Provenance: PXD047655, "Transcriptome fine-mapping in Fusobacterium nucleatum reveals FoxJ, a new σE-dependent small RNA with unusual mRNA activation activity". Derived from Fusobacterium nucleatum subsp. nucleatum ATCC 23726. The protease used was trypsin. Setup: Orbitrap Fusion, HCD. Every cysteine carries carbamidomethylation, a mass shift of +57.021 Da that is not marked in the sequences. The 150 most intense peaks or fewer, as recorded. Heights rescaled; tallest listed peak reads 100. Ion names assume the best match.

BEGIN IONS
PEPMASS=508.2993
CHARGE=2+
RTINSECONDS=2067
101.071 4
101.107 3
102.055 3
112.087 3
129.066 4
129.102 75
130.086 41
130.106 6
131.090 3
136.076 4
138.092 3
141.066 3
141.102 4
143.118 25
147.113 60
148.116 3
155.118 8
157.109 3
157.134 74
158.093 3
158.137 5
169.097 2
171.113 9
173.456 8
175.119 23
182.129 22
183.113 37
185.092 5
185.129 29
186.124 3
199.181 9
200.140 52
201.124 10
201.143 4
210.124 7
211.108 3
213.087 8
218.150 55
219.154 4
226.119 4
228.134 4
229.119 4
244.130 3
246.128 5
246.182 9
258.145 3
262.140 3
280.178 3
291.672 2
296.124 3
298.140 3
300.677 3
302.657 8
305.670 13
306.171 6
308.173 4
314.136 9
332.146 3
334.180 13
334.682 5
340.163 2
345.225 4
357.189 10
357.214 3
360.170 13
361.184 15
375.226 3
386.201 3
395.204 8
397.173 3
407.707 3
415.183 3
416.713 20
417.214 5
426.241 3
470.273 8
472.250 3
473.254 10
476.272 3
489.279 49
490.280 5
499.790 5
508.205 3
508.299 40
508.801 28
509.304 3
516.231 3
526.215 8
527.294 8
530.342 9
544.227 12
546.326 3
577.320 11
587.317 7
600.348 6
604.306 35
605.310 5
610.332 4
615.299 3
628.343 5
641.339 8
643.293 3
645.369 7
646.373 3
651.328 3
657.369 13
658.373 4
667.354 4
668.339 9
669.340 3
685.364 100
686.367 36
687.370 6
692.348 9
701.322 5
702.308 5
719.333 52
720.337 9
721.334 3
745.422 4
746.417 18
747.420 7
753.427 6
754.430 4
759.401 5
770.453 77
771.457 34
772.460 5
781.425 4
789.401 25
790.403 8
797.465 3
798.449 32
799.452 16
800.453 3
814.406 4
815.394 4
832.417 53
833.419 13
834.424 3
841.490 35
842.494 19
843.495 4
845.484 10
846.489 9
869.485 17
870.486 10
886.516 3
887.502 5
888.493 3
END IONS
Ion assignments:
147.113 → y1
218.150 → y2
546.326 → y6
357.189 → b3
470.273 → b4
527.294 → b5
628.343 → b6
685.364 → b7
798.449 → b8
869.485 → b9
129.102 → y1-H2O
130.086 → y1-NH3
200.140 → y2-H2O
201.124 → y2-NH3
340.163 → b3-NH3
610.332 → b6-H2O
305.670 → b6-H2O²⁺
667.354 → b7-H2O
668.339 → b7-NH3
334.180 → b7-H2O²⁺
781.425 → b8-NH3
426.241 → b9-H2O²⁺
600.348 → a6
657.369 → a7
770.453 → a8
841.490 → a9
499.790 → parent-NH3²⁺
508.299 → parent²⁺
101.107 → imm. K
102.055 → imm. E
112.087 → imm. R-NH3
130.106 → y1-H2O isotope
131.090 → y1-NH3 isotope
148.116 → y1 isotope
201.143 → y2-H2O isotope
219.154 → y2 isotope
306.171 → b6-H2O²⁺ isotope
334.682 → b7-H2O²⁺ isotope
508.801 → parent²⁺ isotope
509.304 → parent²⁺ 2nd isotope
658.373 → a7 isotope
669.340 → b7-NH3 isotope
686.367 → b7 isotope
687.370 → b7 2nd isotope
771.457 → a8 isotope
772.460 → a8 2nd isotope
799.452 → b8 isotope
800.453 → b8 2nd isotope
842.494 → a9 isotope
843.495 → a9 2nd isotope
870.486 → b9 isotope
Call: RAEIGTGIAK (confidence 99%)
Calculated mass: 1014.5822 Da; Matched intensity: 50%; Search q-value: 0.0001; Species: Fusobacterium nucleatum; Order not fixed by the main ion series: R1-E3
Likely co-fragmented peptide: QVPDTTEVK [z=2] - b2 228.134, y2 246.182, y3 375.226, y4 476.272, y5 577.320, y6 692.348, y7 789.401